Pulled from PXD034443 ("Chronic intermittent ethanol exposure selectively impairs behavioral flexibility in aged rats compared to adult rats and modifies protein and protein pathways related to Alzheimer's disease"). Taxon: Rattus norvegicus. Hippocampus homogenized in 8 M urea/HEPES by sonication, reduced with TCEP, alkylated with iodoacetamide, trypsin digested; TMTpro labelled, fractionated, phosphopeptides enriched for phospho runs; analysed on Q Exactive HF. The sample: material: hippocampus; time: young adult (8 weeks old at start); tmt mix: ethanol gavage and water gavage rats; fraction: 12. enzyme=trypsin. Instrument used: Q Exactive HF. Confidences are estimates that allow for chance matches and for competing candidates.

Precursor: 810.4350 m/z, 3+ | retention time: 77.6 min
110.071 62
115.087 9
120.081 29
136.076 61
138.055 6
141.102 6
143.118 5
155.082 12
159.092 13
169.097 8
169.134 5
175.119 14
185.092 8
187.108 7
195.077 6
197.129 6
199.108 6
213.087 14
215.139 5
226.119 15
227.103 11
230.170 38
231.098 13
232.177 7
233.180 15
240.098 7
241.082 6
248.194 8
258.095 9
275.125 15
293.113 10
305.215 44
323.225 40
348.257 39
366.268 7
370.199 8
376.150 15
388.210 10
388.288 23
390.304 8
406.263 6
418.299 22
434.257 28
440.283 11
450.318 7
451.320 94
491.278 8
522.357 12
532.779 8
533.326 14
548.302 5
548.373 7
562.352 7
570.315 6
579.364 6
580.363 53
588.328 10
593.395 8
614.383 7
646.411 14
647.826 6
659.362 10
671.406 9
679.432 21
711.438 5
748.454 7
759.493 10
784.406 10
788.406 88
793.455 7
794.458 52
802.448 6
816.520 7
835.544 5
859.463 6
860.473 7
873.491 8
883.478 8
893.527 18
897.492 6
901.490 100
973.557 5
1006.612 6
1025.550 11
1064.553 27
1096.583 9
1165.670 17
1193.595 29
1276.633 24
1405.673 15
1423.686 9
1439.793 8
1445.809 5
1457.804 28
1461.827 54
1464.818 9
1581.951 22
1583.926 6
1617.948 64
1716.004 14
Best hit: HHISIAEIYETELVDVEK(+304.21) (confident)
Elemental formula: C103[13C]7H174N24[15N]2O35; Theoretical neutral mass: 2428.2810 Da; Precursor mass error: +0.9 ppm; Protein: Alpha-soluble NSF attachment protein (Napa, P54921); Organism: Rattus norvegicus; Measured neutral mass: 2428.283 Da; Order not shown by the fragments: S4-I5
Fragment annotation:
- 451.320: y1
- 580.363: y2
- 679.432: y3
- 794.458: y4
- 893.527: y5
- 1006.612: y6
- 275.125: b2
- 388.210: b3
- 588.328: b5
- 659.362: b6
- 788.406: b7
- 901.490: b8
- 1064.553: b9
- 532.779: b9^2
- 1193.595: b10
- 647.826: b11^2
- 1423.686: b12
- 562.352: y2-H2O
- 370.199: b3-H2O
- 570.315: b5-H2O
- 883.478: b8-H2O
- 1276.633: b11-H2O
- 1405.673: b12-H2O
- 873.491: a8
- 213.087: internal ET-H2O
- 231.098: internal ET
- 293.113: internal YE
- 110.071: H immonium
- 136.076: Y immonium
- 305.215: cleaved tag